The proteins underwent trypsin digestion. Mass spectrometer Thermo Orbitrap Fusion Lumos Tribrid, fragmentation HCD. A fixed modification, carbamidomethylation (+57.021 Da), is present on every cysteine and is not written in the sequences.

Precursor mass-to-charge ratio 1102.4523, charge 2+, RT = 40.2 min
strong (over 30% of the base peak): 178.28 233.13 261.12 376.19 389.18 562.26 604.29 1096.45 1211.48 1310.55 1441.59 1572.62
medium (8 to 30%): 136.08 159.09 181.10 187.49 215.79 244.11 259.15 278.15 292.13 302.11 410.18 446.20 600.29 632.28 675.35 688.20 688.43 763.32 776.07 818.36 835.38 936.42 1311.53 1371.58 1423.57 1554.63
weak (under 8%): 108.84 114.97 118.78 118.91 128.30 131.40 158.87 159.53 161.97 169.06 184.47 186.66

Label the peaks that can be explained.
m/z 376.19: y4
m/z 562.26: y6 +GE
m/z 675.35: y7 +L
m/z 936.42: y9 +TC
m/z 1096.45: y10 +C
m/z 1211.48: y11 +D
m/z 1310.55: y12 +V
m/z 1441.59: y13 +M
m/z 1572.62: y14 +M
m/z 261.12: b2 +PY
m/z 389.18: b3 +Q
m/z 446.20: b4 +G
m/z 763.32: b6 +WM
m/z 1423.57: y13-18
m/z 1554.63: y14-18
m/z 233.13: a2
m/z 244.11: internal-GW
m/z 292.13: internal-YQ
m/z 136.08: immonium Y
m/z 159.09: immonium W

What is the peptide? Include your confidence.
PYQGWMMVDCTCLGEGSGR - 0.99

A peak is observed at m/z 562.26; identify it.
The ion y6 gives the peak at m/z 562.26; it corresponds to the last 6 residues (GEGSGR), charge 1+.

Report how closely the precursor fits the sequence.
That is an error of -2.5 ppm, since the calculated m/z is 1102.4550.

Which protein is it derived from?
Fibronectin (FN1, P02751), residues 204 to 222.

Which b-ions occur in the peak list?
b2, b3, b4 and b6.